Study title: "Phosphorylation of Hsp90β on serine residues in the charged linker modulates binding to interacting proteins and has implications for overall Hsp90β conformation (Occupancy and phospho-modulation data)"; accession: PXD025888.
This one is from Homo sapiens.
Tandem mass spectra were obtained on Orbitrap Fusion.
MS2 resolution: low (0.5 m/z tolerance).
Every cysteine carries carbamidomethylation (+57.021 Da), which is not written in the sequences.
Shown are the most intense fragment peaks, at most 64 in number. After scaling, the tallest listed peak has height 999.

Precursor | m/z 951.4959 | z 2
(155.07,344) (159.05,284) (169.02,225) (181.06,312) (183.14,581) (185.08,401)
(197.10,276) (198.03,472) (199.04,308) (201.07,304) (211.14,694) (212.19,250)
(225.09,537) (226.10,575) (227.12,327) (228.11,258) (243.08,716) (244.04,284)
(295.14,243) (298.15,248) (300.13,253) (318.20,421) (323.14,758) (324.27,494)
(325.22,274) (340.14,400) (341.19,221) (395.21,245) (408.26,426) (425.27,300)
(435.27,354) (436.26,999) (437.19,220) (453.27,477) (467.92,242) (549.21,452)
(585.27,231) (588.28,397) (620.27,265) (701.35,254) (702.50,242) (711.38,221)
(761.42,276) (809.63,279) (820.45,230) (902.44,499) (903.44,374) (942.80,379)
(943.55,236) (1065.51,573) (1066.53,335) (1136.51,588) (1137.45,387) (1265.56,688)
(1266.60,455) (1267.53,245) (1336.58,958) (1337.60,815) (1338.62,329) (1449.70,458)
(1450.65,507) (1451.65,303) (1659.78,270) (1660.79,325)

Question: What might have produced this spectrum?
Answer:
1. QNPLLAEAYSNLGNVYK(+8.01) | 99%

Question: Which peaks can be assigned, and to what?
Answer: 436.26 = b_4-NH3, 1336.58 = y_12, 1337.60 = y_12 isotope, 323.14 = b_3-NH3, 243.08 = b_2, 1265.56 = y_11, 1136.51 = y_10, 226.10 = b_2-NH3, 1065.51 = y_9, 225.09 = b_2-H2O, 1450.65 = y_13 isotope, 902.44 = y_8, 453.27 = b_4, 1449.70 = y_13, 1266.60 = y_11 isotope, 549.21 = b_5-NH3, 318.20 = y_2, 340.14 = b_3, 588.28 = y_5, 1137.45 = y_10 isotope, 942.80 = parent-H2O++, 435.27 = b_4-H2O, 155.07 = y_1, 1066.53 = y_9 isotope, 1660.79 = y_15 isotope, 1659.78 = y_15, 620.27 = b_6-NH3, 701.35 = y_6, 300.13 = y_2-H2O, 820.45 = b_8-NH3, 437.19 = b_4-NH3 isotope

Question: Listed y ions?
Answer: y1, y2, y5, y6, y8, y9, y10, y11, y12, y13 and y15.